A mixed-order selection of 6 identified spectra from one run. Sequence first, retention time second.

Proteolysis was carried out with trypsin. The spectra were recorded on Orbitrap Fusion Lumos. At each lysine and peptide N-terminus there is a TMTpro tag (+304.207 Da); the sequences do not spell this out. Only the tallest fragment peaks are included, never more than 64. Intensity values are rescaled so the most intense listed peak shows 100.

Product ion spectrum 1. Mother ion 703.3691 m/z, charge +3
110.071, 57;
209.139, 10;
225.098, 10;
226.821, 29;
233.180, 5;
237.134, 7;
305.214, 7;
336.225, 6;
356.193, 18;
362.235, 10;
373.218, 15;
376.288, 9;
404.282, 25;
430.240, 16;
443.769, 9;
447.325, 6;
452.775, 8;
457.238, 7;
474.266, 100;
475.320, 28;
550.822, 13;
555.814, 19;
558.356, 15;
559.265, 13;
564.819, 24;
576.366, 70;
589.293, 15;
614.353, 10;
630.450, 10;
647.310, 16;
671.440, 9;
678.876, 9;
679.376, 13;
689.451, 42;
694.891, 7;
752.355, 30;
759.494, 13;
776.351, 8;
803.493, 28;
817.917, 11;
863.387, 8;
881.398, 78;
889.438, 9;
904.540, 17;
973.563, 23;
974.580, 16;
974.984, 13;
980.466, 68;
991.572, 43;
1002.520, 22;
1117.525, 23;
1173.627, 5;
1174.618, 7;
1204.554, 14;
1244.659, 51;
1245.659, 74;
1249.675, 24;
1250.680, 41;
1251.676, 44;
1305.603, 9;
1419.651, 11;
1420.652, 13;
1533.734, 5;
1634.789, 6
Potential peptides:
1) GITINTSHVEYDTPTR (near certain)
Identified fragments:
110.071, 57 "Imm-H";
209.139, 10 "int. HV-CO";
225.098, 10 "int. SH";
226.821, 29 "?";
233.180, 5 "?";
237.134, 7 "int. HV";
305.214, 7 "whole tag";
336.225, 6 "?";
356.193, 18 "y3-NH3";
362.235, 10 "b1";
373.218, 15 "y3";
376.288, 9 "?";
404.282, 25 "?";
430.240, 16 "?";
443.769, 9 "?";
447.325, 6 "a2";
452.775, 8 "?";
457.238, 7 "y4-NH3";
474.266, 100 "y4";
475.320, 28 "b2";
550.822, 13 "?";
555.814, 19 "b8-H2O^2";
558.356, 15 "b3-H2O";
559.265, 13 "y9^2";
564.819, 24 "b8^2";
576.366, 70 "b3";
589.293, 15 "y5";
614.353, 10 "b9^2";
630.450, 10 "?";
647.310, 16 "?";
671.440, 9 "b4-H2O";
678.876, 9 "b10^2";
679.376, 13 "b10^2 iso1";
689.451, 42 "b4";
694.891, 7 "?";
752.355, 30 "y6";
759.494, 13 "?";
776.351, 8 "?";
803.493, 28 "b5";
817.917, 11 "b12^2";
863.387, 8 "y7-H2O";
881.398, 78 "y7";
889.438, 9 "?";
904.540, 17 "b6";
973.563, 23 "b7-H2O";
974.580, 16 "?";
974.984, 13 "?";
980.466, 68 "y8";
991.572, 43 "b7";
1002.520, 22 "?";
1117.525, 23 "y9";
1173.627, 5 "?";
1174.618, 7 "?";
1204.554, 14 "y10";
1244.659, 51 "?";
1245.659, 74 "?";
1249.675, 24 "?";
1250.680, 41 "?";
1251.676, 44 "?";
1305.603, 9 "y11";
1419.651, 11 "y12";
1420.652, 13 "y12 iso1";
1533.734, 5 "?";
1634.789, 6 "?"
Likely co-fragmented peptide: VLIEASGQER [z=2] - b3 630.450, y6 647.310, b4 759.494, y7 776.351, y8 889.438, b7 974.580, y9 1002.520
Elution time: 54.7 minutes

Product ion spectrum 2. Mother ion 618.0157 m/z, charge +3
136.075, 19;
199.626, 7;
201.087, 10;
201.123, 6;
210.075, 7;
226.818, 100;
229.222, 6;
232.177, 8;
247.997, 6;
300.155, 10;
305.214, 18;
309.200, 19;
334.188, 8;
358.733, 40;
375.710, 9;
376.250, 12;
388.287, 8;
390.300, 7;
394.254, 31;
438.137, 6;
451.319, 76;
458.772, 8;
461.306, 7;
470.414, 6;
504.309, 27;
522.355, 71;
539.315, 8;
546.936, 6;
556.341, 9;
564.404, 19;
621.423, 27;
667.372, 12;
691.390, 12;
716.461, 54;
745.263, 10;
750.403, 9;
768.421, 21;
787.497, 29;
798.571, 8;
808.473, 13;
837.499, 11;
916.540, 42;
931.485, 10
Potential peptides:
1) AYQTYIDELK (near certain)
Identified fragments:
136.075, 19 "Imm-Y";
199.626, 7 "?";
201.087, 10 "?";
201.123, 6 "?";
210.075, 7 "?";
226.818, 100 "?";
229.222, 6 "?";
232.177, 8 "?";
247.997, 6 "?";
300.155, 10 "?";
305.214, 18 "whole tag";
309.200, 19 "?";
334.188, 8 "?";
358.733, 40 "?";
375.710, 9 "?";
376.250, 12 "b1";
388.287, 8 "?";
390.300, 7 "?";
394.254, 31 "?";
438.137, 6 "?";
451.319, 76 "y1";
458.772, 8 "?";
461.306, 7 "?";
470.414, 6 "?";
504.309, 27 "?";
522.355, 71 "?";
539.315, 8 "b2";
546.936, 6 "?";
556.341, 9 "?";
564.404, 19 "y2";
621.423, 27 "?";
667.372, 12 "b3";
691.390, 12 "?";
716.461, 54 "?";
745.263, 10 "?";
750.403, 9 "b4-H2O";
768.421, 21 "b4";
787.497, 29 "?";
798.571, 8 "?";
808.473, 13 "y4";
837.499, 11 "?";
916.540, 42 "?";
931.485, 10 "b5"
Likely co-fragmented peptide: QAIVAEVSEVAK [z=3] - b2 504.309, y2 522.355, y3 621.423, b4 716.461, b5 787.497, y5 837.499, b6 916.540
Elution time: 76.5 minutes

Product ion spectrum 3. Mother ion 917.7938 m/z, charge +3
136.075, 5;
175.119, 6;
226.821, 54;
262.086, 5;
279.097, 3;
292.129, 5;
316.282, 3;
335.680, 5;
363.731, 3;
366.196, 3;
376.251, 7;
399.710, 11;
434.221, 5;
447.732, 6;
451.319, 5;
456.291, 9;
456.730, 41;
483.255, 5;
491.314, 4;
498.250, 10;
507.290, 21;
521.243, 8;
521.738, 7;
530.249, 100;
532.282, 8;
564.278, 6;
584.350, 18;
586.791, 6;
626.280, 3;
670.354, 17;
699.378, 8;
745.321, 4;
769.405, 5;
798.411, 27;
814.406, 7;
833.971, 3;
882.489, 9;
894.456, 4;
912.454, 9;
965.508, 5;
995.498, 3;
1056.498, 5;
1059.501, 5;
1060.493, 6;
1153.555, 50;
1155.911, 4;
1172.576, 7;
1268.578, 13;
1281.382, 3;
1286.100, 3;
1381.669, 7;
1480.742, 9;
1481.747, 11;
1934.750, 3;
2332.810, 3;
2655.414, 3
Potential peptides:
1) AMYQNM(+15.99)LVVIDPNQDDQPALR (near certain)
Identified fragments:
136.075, 5 "Imm-Y";
175.119, 6 "y1";
226.821, 54 "?";
262.086, 5 "?";
279.097, 3 "?";
292.129, 5 "?";
316.282, 3 "?";
335.680, 5 "?";
363.731, 3 "?";
366.196, 3 "?";
376.251, 7 "b1";
399.710, 11 "?";
434.221, 5 "?";
447.732, 6 "?";
451.319, 5 "?";
456.291, 9 "y4";
456.730, 41 "?";
483.255, 5 "?";
491.314, 4 "?";
498.250, 10 "?";
507.290, 21 "b2";
521.243, 8 "?";
521.738, 7 "?";
530.249, 100 "?";
532.282, 8 "?";
564.278, 6 "?";
584.350, 18 "y5";
586.791, 6 "?";
626.280, 3 "y11-NH3^2";
670.354, 17 "b3";
699.378, 8 "y6";
745.321, 4 "?";
769.405, 5 "?";
798.411, 27 "b4";
814.406, 7 "y7";
833.971, 3 "?";
882.489, 9 "?";
894.456, 4 "?";
912.454, 9 "b5";
965.508, 5 "?";
995.498, 3 "b6-CH4SO";
1056.498, 5 "y9";
1059.501, 5 "?";
1060.493, 6 "?";
1153.555, 50 "y10";
1155.911, 4 "?";
1172.576, 7 "b7";
1268.578, 13 "y11";
1281.382, 3 "?";
1286.100, 3 "?";
1381.669, 7 "y12";
1480.742, 9 "y13";
1481.747, 11 "y13 iso1";
1934.750, 3 "?";
2332.810, 3 "?";
2655.414, 3 "?"
Elution time: 74.6 minutes

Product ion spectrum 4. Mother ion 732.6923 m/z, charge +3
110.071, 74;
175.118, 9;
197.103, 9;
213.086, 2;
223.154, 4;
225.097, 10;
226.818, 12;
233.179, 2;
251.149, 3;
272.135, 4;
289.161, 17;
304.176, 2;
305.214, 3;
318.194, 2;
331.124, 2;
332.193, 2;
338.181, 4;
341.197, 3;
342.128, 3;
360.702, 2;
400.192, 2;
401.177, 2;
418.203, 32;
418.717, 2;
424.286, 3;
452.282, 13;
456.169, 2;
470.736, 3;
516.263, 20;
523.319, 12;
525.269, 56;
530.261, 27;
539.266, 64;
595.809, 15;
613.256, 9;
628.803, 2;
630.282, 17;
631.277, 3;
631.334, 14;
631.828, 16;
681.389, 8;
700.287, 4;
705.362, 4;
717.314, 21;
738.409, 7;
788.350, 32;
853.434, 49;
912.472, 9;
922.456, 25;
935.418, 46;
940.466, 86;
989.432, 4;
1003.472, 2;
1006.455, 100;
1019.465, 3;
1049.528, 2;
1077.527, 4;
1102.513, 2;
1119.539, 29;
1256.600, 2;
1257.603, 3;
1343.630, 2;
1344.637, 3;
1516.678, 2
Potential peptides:
1) FAGTGDSHIAFASPDENR (near certain)
Identified fragments:
110.071, 74 "Imm-H";
175.118, 9 "y1";
197.103, 9 "int. SH-CO";
213.086, 2 "int. PD";
223.154, 4 "int. HI-CO";
225.097, 10 "int. SH";
226.818, 12 "?";
233.179, 2 "?";
251.149, 3 "int. HI";
272.135, 4 "y2-NH3";
289.161, 17 "y2";
304.176, 2 "?";
305.214, 3 "whole tag";
318.194, 2 "?";
331.124, 2 "int. GTGD";
332.193, 2 "?";
338.181, 4 "int. SHI";
341.197, 3 "?";
342.128, 3 "int. PDE";
360.702, 2 "?";
400.192, 2 "y3-H2O";
401.177, 2 "y3-NH3";
418.203, 32 "y3";
418.717, 2 "?";
424.286, 3 "a1";
452.282, 13 "b1";
456.169, 2 "int. PDEN";
470.736, 3 "?";
516.263, 20 "?";
523.319, 12 "b2";
525.269, 56 "?";
530.261, 27 "b8-H2O^2";
539.266, 64 "b8^2";
595.809, 15 "b9^2";
613.256, 9 "y5-NH3";
628.803, 2 "y11^2";
630.282, 17 "y5";
631.277, 3 "?";
631.334, 14 "?";
631.828, 16 "?";
681.389, 8 "b4";
700.287, 4 "y6-NH3";
705.362, 4 "?";
717.314, 21 "y6";
738.409, 7 "b5";
788.350, 32 "y7";
853.434, 49 "b6";
912.472, 9 "a7";
922.456, 25 "b7-H2O";
935.418, 46 "y8";
940.466, 86 "b7";
989.432, 4 "y9-NH3";
1003.472, 2 "?";
1006.455, 100 "y9";
1019.465, 3 "?";
1049.528, 2 "a8";
1077.527, 4 "b8";
1102.513, 2 "y10-NH3";
1119.539, 29 "y10";
1256.600, 2 "y11";
1257.603, 3 "y11 iso1";
1343.630, 2 "y12";
1344.637, 3 "y12 iso1";
1516.678, 2 "?"
Elution time: 58.9 minutes

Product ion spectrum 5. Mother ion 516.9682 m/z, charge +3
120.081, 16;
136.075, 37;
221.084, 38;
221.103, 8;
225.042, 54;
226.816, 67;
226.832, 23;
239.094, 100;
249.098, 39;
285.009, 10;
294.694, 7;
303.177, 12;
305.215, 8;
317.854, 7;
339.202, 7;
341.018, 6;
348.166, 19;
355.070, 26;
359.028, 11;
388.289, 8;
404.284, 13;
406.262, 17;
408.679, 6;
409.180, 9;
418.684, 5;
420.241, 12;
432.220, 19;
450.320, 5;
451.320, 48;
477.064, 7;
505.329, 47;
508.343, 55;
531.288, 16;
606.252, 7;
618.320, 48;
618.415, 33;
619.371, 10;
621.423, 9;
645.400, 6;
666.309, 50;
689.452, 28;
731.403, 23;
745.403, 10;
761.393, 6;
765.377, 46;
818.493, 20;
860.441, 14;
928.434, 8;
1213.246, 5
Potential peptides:
1) TVLAELSVEQR (near certain)
Identified fragments:
120.081, 16 "?";
136.075, 37 "?";
221.084, 38 "?";
221.103, 8 "?";
225.042, 54 "?";
226.816, 67 "?";
226.832, 23 "?";
239.094, 100 "?";
249.098, 39 "?";
285.009, 10 "?";
294.694, 7 "?";
303.177, 12 "y2";
305.215, 8 "whole tag";
317.854, 7 "?";
339.202, 7 "?";
341.018, 6 "?";
348.166, 19 "?";
355.070, 26 "?";
359.028, 11 "?";
388.289, 8 "?";
404.284, 13 "?";
406.262, 17 "b1";
408.679, 6 "?";
409.180, 9 "?";
418.684, 5 "?";
420.241, 12 "?";
432.220, 19 "y3";
450.320, 5 "?";
451.320, 48 "?";
477.064, 7 "?";
505.329, 47 "b2";
508.343, 55 "?";
531.288, 16 "y4";
606.252, 7 "?";
618.320, 48 "y5";
618.415, 33 "b3";
619.371, 10 "?";
621.423, 9 "?";
645.400, 6 "?";
666.309, 50 "?";
689.452, 28 "b4";
731.403, 23 "y6";
745.403, 10 "?";
761.393, 6 "?";
765.377, 46 "?";
818.493, 20 "b5";
860.441, 14 "y7";
928.434, 8 "?";
1213.246, 5 "?"
Elution time: 70.1 minutes

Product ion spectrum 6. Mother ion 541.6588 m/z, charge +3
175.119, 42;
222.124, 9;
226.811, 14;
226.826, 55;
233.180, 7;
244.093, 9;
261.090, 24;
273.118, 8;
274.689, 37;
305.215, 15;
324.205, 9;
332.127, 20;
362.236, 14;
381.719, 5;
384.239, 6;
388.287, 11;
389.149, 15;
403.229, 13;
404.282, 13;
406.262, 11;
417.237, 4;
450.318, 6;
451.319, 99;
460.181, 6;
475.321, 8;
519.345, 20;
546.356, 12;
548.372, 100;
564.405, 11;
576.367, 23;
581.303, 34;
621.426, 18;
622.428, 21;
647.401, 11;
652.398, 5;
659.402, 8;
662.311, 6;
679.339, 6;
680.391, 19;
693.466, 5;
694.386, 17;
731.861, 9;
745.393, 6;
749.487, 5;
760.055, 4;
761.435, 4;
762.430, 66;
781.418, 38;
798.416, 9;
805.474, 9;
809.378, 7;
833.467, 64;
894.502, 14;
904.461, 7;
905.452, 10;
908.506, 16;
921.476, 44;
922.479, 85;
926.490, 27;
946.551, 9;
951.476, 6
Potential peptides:
1) TLGADALEPK (near certain)
Identified fragments:
175.119, 42 "?";
222.124, 9 "?";
226.811, 14 "?";
226.826, 55 "?";
233.180, 7 "?";
244.093, 9 "int. GAD";
261.090, 24 "?";
273.118, 8 "?";
274.689, 37 "y2^2";
305.215, 15 "whole tag";
324.205, 9 "?";
332.127, 20 "?";
362.236, 14 "?";
381.719, 5 "?";
384.239, 6 "?";
388.287, 11 "?";
389.149, 15 "?";
403.229, 13 "?";
404.282, 13 "?";
406.262, 11 "b1";
417.237, 4 "?";
450.318, 6 "?";
451.319, 99 "y1";
460.181, 6 "?";
475.321, 8 "?";
519.345, 20 "b2";
546.356, 12 "?";
548.372, 100 "y2";
564.405, 11 "?";
576.367, 23 "b3";
581.303, 34 "?";
621.426, 18 "?";
622.428, 21 "?";
647.401, 11 "b4";
652.398, 5 "?";
659.402, 8 "y3-H2O";
662.311, 6 "?";
679.339, 6 "?";
680.391, 19 "?";
693.466, 5 "?";
694.386, 17 "?";
731.861, 9 "?";
745.393, 6 "?";
749.487, 5 "?";
760.055, 4 "?";
761.435, 4 "?";
762.430, 66 "b5";
781.418, 38 "?";
798.416, 9 "?";
805.474, 9 "a6";
809.378, 7 "?";
833.467, 64 "b6";
894.502, 14 "?";
904.461, 7 "?";
905.452, 10 "?";
908.506, 16 "?";
921.476, 44 "?";
922.479, 85 "?";
926.490, 27 "?";
946.551, 9 "b7";
951.476, 6 "?"
Elution time: 62.3 minutes